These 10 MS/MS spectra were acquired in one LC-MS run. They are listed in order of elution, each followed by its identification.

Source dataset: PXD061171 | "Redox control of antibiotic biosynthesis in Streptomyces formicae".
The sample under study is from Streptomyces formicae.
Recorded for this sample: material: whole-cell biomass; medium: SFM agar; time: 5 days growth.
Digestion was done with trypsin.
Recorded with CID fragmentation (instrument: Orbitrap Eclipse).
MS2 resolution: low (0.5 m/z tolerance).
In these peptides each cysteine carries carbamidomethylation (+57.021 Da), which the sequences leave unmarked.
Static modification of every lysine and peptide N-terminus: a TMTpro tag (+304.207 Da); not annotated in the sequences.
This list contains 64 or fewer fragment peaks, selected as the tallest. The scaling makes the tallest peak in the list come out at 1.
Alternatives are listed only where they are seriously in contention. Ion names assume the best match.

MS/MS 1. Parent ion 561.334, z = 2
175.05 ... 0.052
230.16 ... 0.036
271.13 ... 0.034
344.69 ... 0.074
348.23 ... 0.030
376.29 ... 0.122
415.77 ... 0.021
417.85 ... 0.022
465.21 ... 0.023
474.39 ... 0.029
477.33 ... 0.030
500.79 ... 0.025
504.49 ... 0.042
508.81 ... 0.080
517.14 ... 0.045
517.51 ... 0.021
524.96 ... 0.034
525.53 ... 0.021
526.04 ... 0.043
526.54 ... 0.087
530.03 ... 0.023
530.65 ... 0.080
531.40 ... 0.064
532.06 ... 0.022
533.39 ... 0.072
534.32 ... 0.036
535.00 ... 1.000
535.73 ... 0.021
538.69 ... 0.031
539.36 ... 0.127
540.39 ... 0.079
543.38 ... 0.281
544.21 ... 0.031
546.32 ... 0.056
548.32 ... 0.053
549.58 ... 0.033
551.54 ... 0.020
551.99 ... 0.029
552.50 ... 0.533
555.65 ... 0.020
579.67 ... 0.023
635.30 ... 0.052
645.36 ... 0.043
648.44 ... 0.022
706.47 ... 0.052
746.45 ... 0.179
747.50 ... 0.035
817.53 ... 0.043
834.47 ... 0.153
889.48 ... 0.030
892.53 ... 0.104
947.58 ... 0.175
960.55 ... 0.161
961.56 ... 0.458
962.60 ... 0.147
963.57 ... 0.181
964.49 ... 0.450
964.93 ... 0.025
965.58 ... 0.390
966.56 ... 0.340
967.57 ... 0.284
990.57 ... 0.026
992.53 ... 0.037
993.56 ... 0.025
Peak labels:
175.05: y1 +R
645.36: y6
746.45: y7 +T
376.29: b1 +A
477.33: b2 +T
548.32: b3 +A
635.30: b4 +S
706.47: b5 +A
834.47: b6 +Q
947.58: b7 +L
271.13: y2-NH3
817.53: b6-NH3
348.23: a1
552.50: precursor-H2O^2
747.50: y7+i
Match: ATASAQLR - 0.99
Mods: only the fixed ones; Bonds covered: 7 of 7; Source protein: Uncharacterized protein (KY5_2119c, A0A291Q6M5)

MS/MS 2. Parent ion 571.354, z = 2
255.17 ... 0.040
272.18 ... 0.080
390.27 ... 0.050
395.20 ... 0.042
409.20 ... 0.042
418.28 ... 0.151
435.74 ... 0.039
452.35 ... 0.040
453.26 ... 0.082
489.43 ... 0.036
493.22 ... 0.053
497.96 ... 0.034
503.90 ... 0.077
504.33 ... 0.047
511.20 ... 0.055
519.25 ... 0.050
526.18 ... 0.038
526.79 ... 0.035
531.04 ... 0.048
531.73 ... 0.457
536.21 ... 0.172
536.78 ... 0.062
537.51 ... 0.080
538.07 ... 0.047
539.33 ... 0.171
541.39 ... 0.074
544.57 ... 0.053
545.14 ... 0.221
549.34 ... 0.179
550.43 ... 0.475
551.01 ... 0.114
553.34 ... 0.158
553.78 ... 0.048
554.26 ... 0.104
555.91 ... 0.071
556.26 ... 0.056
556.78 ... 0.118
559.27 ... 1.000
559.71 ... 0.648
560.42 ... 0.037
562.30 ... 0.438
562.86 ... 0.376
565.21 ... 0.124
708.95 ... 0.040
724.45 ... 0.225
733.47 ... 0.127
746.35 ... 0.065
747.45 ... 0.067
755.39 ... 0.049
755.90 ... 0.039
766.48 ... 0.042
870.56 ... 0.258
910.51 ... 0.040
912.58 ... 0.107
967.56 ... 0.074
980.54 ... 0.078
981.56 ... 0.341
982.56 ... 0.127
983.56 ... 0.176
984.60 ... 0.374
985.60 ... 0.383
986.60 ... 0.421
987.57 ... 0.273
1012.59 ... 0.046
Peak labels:
272.18: y2 +PR
409.20: y3 +H
724.45: y6 +TTL
418.28: b1 +I
519.25: b2 +T
733.47: b4 +TL
870.56: b5 +H
967.56: b6 +P
255.17: y2-NH3
504.33: y4-H2O
390.27: a1
562.30: precursor-H2O^2
Match: ITTLHPR - 0.90
Mods: only the fixed ones; Bonds covered: 5 of 6; Source protein: Cell division protein SepF (sepF, A0ABY3WPK0)

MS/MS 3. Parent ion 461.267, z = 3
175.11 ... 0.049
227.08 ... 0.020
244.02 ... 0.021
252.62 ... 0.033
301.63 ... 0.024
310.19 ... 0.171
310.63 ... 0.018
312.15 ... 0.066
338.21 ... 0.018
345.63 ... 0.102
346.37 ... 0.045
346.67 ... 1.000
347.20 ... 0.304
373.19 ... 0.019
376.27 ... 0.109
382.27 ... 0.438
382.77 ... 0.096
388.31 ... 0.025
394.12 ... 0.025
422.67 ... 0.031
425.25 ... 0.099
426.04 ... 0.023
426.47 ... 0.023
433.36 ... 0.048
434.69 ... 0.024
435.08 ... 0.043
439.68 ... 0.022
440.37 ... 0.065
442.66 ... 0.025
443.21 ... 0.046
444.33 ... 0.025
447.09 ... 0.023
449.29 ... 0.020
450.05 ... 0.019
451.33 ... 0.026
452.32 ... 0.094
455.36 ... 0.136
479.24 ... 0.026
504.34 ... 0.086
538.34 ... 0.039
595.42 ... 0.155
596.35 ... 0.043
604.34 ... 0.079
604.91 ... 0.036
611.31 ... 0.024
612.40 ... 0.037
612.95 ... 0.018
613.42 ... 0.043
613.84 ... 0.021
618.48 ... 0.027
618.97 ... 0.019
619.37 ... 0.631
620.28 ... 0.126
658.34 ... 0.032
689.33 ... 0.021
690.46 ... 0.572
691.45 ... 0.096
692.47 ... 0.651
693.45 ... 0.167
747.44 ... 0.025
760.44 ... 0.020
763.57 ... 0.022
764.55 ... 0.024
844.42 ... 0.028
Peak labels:
175.11: y1 +R
312.15: y2 +H
425.25: y3 +L
538.34: y4 +L
595.42: y5 +G
692.47: y6 +P
346.67: y6^2
763.57: y7 +A
382.27: y7^2
376.27: b1 +A
504.34: b2 +Q
619.37: b3 +D
310.19: b3^2
690.46: b4 +A
345.63: b4^2
844.42: b6 +PG
604.34: b9^2 +LLH
455.36: precursor-H2O^3
596.35: y5+i
620.28: b3+i
691.45: b4+i
693.45: y6+i
Match: AQDAPGLLHR - 0.99
Mods: only the fixed ones; Bonds covered: 9 of 9; Source protein: Bifunctional uridylyltransferase/uridylyl-removing enzyme (glnD, A0A291QGY9)

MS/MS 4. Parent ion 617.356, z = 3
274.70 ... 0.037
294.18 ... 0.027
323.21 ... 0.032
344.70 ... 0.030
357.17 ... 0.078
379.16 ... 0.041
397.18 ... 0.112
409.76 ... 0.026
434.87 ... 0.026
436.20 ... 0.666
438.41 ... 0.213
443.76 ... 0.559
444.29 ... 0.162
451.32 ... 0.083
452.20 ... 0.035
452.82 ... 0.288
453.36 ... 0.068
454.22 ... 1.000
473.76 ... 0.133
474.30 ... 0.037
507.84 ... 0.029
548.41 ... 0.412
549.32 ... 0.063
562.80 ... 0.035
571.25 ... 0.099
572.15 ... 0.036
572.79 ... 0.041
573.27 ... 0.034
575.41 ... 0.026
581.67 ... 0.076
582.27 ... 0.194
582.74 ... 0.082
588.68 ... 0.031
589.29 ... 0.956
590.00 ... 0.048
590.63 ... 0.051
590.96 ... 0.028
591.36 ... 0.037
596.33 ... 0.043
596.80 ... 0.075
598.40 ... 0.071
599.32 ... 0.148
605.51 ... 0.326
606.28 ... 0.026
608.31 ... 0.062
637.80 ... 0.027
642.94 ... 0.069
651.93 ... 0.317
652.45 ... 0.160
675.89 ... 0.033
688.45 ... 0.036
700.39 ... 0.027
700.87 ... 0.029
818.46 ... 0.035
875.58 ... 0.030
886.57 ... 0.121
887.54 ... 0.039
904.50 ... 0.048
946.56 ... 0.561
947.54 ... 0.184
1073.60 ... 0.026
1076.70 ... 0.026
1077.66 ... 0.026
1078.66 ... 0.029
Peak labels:
451.32: y1 +K
548.41: y2 +P
904.50: y6
452.82: y6^2
818.46: b5
875.58: b6 +G
438.41: b6^2
946.56: b7 +A
473.76: b7^2
651.93: b11^2
688.45: y4-H2O
886.57: y6-H2O
443.76: y6-H2O^2
549.32: y2+i
887.54: y6-H2O+i
947.54: b7+i
Match: LAEEAGAPTGTPK - 0.90
Mods: only the fixed ones; Bonds covered: 5 of 12; Source protein: PKS ACP (KY5_6667c, A0A291QJR8)

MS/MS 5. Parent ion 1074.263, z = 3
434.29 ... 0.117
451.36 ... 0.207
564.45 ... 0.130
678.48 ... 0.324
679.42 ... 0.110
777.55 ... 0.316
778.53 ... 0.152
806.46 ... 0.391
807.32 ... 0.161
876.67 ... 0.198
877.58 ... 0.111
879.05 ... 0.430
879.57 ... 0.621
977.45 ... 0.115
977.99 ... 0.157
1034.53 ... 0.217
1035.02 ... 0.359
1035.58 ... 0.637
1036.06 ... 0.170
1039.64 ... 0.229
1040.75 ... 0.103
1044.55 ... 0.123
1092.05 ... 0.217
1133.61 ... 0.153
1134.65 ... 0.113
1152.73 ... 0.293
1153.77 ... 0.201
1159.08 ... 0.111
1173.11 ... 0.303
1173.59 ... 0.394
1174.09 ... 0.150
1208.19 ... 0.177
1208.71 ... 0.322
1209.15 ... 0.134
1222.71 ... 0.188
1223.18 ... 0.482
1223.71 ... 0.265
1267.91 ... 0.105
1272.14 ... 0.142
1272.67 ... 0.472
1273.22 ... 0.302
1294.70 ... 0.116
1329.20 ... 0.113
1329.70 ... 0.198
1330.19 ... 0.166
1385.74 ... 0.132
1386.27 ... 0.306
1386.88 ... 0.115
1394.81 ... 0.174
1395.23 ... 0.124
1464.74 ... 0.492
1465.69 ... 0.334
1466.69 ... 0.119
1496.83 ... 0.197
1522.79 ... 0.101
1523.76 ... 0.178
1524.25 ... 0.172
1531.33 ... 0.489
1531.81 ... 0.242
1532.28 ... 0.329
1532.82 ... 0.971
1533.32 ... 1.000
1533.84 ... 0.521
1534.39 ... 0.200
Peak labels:
451.36: y1 +K
564.45: y2 +L
678.48: y3 +N
777.55: y4 +V
876.67: y5 +V
1039.64: y6 +Y
1152.73: y7 +L
1267.91: y8 +D
879.05: y10^2 +GK
1044.55: y13^2 +SED
1159.08: y15^2 +EV
1208.19: y16^2 +V
1294.70: y18^2 +GD
434.29: b1 +E
806.46: b5
1034.53: b7 +VE
1133.61: b8 +V
1464.74: b11 +SED
977.99: b13^2 +GK
1035.02: b14^2 +D
1092.05: b15^2 +L
1173.59: b16^2 +Y
1222.71: b17^2 +V
1272.67: b18^2 +V
1329.20: b19^2 +N
679.42: y3+i
778.53: y4+i
807.32: b5+i
877.58: y5+i
1040.75: y6+i
1134.65: b8+i
1153.77: y7+i
1465.69: b11+i
Match: ESLGDVEVSEDGKDLYVVNLK - 0.99
Mods: only the fixed ones; Bonds covered: 15 of 20; Source protein: SD-repeat containing protein B domain-containing protein (KY5_0206c, A0A291Q152)

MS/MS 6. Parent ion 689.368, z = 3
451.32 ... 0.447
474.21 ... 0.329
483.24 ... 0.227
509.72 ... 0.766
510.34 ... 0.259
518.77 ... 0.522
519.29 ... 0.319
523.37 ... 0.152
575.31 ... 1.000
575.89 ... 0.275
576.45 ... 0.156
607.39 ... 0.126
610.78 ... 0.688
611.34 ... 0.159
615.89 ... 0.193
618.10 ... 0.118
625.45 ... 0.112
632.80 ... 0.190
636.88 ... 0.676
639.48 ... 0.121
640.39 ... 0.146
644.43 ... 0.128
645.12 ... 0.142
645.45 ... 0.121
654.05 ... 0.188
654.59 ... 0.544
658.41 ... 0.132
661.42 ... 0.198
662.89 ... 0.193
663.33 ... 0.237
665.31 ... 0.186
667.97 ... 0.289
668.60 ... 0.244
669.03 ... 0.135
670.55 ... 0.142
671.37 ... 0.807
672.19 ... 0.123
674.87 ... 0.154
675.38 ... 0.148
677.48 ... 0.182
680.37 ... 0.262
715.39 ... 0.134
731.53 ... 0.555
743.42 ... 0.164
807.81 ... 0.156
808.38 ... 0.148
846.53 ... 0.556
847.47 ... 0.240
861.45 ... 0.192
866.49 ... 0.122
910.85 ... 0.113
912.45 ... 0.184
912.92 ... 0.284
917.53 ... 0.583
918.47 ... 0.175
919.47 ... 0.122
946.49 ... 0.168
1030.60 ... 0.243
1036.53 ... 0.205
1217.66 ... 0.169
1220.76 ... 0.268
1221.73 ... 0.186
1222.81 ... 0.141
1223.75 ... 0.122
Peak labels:
731.53: y7
846.53: y8 +D
917.53: y9 +A
1030.60: y10 +I
523.37: b2 +AF
1036.53: b7
575.31: b8^2 +I
1220.76: b9 +A
610.78: b9^2
668.60: b10^2 +D
861.45: b14^2
946.49: b16^2 +VA
847.47: y8+i
918.47: y9+i
1221.73: b9+i
Match: AFPEDTAIADPAAFVAR - 0.90
Mods: only the fixed ones; Bonds covered: 7 of 16; Source protein: Long-chain-fatty-acid--CoA ligase (KY5_0297c, A0A291Q1D9)

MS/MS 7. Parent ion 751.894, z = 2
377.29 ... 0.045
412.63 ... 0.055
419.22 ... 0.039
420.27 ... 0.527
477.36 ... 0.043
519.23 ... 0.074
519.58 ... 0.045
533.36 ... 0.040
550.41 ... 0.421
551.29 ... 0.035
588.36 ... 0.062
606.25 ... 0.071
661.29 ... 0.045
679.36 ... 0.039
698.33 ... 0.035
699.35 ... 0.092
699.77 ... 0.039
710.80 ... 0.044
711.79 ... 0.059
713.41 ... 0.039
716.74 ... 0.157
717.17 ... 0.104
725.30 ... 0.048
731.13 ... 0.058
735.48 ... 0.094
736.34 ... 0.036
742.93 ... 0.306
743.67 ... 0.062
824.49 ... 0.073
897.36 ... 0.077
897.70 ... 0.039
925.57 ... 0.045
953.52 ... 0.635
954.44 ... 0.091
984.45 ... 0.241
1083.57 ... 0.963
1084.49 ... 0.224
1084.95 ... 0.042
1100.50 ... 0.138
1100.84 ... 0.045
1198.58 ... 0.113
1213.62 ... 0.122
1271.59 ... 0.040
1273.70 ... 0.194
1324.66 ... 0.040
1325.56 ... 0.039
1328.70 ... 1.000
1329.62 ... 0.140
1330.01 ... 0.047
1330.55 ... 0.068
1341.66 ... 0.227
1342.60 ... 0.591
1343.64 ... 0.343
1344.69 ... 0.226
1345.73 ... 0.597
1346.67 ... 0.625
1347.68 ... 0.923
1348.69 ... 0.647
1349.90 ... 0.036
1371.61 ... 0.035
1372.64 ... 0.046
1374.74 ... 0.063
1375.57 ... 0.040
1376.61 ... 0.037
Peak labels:
550.41: y4
679.36: y5 +E
984.45: y8 +SFA
1083.57: y9 +V
420.27: b1 +D
519.23: b2 +V
606.25: b3 +S
824.49: b5 +FA
953.52: b6 +E
1100.50: b7 +F
1213.62: b8 +L
1328.70: b9 +D
661.29: y5-H2O
588.36: b3-H2O
735.48: b4-H2O
925.57: a6
742.93: precursor-H2O^2
551.29: y4+i
736.34: b4-H2O+i
954.44: b6+i
1084.49: y9+i
1329.62: b9+i
Match: DVSFAEFLDR - 0.99
Mods: only the fixed ones; Bonds covered: 8 of 9; Source protein: NTP pyrophosphohydrolase including oxidative damage repair enzyme (KY5_4336, A0A291QCZ6)

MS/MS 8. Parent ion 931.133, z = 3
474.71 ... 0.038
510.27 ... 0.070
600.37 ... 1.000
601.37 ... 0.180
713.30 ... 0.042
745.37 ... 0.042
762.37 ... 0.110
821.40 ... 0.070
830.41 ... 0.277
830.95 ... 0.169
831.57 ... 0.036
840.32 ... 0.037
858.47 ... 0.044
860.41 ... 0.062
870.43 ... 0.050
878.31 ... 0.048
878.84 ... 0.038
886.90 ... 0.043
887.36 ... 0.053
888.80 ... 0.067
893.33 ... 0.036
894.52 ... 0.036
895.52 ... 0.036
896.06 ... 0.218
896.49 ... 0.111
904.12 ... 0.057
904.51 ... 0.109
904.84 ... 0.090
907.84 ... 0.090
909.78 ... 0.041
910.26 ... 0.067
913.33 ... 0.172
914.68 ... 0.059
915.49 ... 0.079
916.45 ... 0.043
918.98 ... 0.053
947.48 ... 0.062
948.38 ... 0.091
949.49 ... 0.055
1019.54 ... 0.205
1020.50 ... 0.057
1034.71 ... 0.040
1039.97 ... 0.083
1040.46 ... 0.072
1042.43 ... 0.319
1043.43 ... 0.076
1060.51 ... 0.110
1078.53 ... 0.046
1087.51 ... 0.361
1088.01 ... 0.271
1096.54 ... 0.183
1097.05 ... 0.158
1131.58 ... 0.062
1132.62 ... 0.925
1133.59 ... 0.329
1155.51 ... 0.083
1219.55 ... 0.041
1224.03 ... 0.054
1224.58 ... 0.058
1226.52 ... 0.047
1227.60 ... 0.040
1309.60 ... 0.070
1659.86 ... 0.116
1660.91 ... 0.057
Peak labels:
600.37: y6
915.49: y9 +DSL
1659.86: y17
830.41: y17^2
886.90: y18^2 +L
762.37: b4
948.38: b5 +W
1019.54: b6 +A
1132.62: b7 +L
1039.97: b17^2
1096.54: b18^2 +L
1224.03: b21^2 +PGT
821.40: y17-H2O^2
745.37: b4-NH3
1087.51: b18-H2O^2
601.37: y6+i
916.45: y9+i
949.49: b5+i
1020.50: b6+i
1133.59: b7+i
1660.91: y17+i
Match: DNDLWALPGGGM[Oxidation]DLTDSLPGTAVR - 0.85
Mods: oxidation on M12; Bonds covered: 8 of 23; Source protein: NUDIX hydrolase (KY5_3965c, A0A291QBZ0)

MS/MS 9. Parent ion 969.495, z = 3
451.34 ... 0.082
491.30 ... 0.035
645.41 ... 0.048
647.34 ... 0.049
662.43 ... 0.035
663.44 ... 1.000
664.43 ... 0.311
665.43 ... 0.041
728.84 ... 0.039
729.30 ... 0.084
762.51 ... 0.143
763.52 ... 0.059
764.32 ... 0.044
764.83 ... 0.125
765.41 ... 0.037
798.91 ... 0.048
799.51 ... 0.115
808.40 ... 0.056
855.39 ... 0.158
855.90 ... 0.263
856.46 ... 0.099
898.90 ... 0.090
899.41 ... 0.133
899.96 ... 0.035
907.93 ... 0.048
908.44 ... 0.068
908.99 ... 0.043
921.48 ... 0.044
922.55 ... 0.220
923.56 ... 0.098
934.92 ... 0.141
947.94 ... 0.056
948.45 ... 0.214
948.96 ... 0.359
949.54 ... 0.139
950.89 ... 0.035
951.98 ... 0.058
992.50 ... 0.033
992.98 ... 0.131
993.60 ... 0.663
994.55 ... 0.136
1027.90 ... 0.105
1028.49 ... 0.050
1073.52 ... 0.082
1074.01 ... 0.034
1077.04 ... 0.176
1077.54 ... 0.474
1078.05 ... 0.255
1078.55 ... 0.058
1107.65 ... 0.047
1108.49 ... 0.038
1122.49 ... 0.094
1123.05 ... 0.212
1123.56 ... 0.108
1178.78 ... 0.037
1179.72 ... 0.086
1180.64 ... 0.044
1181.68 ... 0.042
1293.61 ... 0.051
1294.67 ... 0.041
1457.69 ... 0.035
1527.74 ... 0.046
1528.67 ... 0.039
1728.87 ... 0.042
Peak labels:
451.34: y1 +K
663.44: y3 +PD
762.51: y4 +V
922.55: y5 +C
993.60: y6 +A
1179.72: y8 +SV
491.30: b2 +GE
921.48: b5 +PWF
992.50: b6 +A
1107.65: b7 +D
1293.61: b8 +W
1527.74: b10 +YA
764.83: b10^2
907.93: b13^2 +SLS
992.98: b15^2 +VA
1122.49: b17^2 +CV
645.41: y3-H2O
855.39: b12-H2O^2
898.90: b13-H2O^2
948.45: b14-H2O^2
664.43: y3+i
763.52: y4+i
923.56: y5+i
994.55: y6+i
1108.49: b7+i
1180.64: y8+i
1294.67: b8+i
1528.67: b10+i
Match: GEPWFADWYASLSVACVPDK - 0.99
Mods: only the fixed ones; Bonds covered: 13 of 19; Source protein: D-alanyl-D-alanine carboxypeptidase (KY5_3125c, A0A291Q9J2)

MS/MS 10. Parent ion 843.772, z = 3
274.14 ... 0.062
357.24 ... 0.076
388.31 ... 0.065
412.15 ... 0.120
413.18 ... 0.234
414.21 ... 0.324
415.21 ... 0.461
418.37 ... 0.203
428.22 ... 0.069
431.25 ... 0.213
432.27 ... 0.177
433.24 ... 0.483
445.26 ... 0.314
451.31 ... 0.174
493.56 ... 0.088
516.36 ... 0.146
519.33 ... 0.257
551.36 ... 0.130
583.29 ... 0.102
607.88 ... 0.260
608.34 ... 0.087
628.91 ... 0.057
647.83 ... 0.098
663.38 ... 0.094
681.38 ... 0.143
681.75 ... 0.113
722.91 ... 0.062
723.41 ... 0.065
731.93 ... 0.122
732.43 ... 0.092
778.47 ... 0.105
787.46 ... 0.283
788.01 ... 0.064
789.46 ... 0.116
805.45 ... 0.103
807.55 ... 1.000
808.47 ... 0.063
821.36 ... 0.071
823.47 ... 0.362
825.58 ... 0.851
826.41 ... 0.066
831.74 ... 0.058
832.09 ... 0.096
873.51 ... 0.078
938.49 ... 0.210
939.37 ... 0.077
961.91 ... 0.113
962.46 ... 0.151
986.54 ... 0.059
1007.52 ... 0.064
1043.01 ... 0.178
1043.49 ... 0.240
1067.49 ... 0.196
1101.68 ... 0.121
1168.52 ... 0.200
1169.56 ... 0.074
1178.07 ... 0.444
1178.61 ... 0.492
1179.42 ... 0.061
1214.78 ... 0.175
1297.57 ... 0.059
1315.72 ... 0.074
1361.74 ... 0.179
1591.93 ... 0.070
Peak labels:
274.14: y2 +VR
388.31: y3 +N
445.26: y4 +G
516.36: y5 +A
663.38: y6 +F
823.47: y7 +C
412.15: y7^2
938.49: y8 +D
1067.49: y9 +E
1168.52: y10 +T
1315.72: y11 +F
418.37: b1 +I
519.33: b2 +T
873.51: b6
986.54: b7 +L
1101.68: b8 +D
551.36: b8^2
1214.78: b9 +L
607.88: b9^2
1361.74: b10 +F
681.38: b10^2
731.93: b11^2 +T
1591.93: b12 +E
1007.52: b15^2 +DCF
1043.49: b16^2 +A
1178.07: b19^2 +GNV
428.22: y4-NH3
805.45: y7-H2O
1297.57: y11-H2O
722.91: b11-H2O^2
787.46: b12-H2O^2
939.37: y8+i
1169.56: y10+i
Match: ITPGTVLDLFTEDCFAGNVR - 0.99
Mods: only the fixed ones; Bonds covered: 16 of 19; Source protein: Amidase (KY5_0557, A0A291Q255)